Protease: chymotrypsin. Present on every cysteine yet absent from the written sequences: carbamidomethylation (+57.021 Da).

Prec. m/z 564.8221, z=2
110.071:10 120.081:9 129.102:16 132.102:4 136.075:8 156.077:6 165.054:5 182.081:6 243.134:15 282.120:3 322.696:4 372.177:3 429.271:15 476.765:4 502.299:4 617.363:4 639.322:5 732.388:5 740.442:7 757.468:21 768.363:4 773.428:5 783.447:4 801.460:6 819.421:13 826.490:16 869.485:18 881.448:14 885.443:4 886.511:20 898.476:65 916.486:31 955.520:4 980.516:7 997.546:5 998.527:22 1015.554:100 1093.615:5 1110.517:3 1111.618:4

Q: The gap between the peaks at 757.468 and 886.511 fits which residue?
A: Here the gap is 129.043, a match for glutamate (E) with its residue mass of 129.043.

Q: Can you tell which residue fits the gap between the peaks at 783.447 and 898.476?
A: Observed difference: 115.029. Matching residue: aspartate (D). Residue mass: 115.027.

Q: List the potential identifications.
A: IEEVRRDVL
ID confidence: secure

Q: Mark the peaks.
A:
132.102  y1
243.134  b2
372.177  b3
502.299  y4
740.442  y6-17
757.468  y6
783.447  b6
869.485  y7-17
881.448  b7-17
886.511  y7
898.476  b7
980.516  b8-17
997.546  b8
998.527  y8-17
1015.554  y8

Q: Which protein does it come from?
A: Nucleoporin p58/p45 (npp-4, Q9XWK3), residues 264 to 272.

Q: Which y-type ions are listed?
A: y1, y4, y6, y7 and y8.

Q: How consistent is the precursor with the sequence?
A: With a calculated m/z of 564.8222, the error comes to -0.2 ppm.